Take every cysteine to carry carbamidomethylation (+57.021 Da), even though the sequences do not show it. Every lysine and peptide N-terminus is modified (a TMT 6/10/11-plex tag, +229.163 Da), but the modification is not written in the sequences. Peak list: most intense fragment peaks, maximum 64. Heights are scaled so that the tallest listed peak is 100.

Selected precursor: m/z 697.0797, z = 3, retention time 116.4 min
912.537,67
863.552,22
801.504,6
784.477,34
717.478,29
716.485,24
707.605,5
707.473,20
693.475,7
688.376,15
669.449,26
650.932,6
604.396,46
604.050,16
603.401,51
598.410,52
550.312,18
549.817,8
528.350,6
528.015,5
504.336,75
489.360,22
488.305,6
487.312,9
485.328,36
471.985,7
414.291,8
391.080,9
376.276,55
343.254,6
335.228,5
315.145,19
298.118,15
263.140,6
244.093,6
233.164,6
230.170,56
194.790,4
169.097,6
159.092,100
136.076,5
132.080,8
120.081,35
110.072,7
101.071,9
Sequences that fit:
1) LAALADQWQFLVQK	99%
PTMs: only the fixed ones
Theoretical neutral mass: 2088.2137 Da
Explained intensity: 70%
Bonds covered: 12 of 13
Source protein: Spectrin alpha chain, non-erythrocytic 1 (Sptan1, P16546)
Position in protein: 1633-1646
Species: Mus musculus
Neutral mass: 2088.217 Da
Residues whose order the peaks leave open: W8-Q9
Matched peaks: {"159.092": "imm(W)", "504.336": "y2", "912.537": "b7", "230.170": "whole tag", "376.276": "y1", "598.410": "b4", "603.401": "y3", "485.328": "b3", "120.081": "imm(F)", "784.477": "b6", "669.449": "b5", "716.485": "y4", "863.552": "y5", "315.145": "internal QW", "487.312": "y2-NH3", "101.071": "imm(Q)", "414.291": "b2", "343.254": "b1", "244.093": "internal DQ"}

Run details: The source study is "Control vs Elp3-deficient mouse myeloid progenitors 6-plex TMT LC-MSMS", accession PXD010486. The origin of the sample is Mus musculus. The study asks how loss of the tRNA-modifying Elongator subunit Elp3 changes the proteome of mouse bone marrow myeloid progenitors. Three pooled control (Elp3fl/fl) and three Elp3-deficient (Elp3fl/fl vav-iCre) samples were labelled with TMT 6-plex, combined and analysed together. Experimental condition: material: bone marrow myeloid progenitor cells (Lineage- Sca1- Kit+); genotypes mixed: control (Elp3 floxed) and Elp3-deficient (Elp3 floxed vav-iCre), 3 each. Protein cleavage by trypsin. Mass spectrometer used: Q Exactive.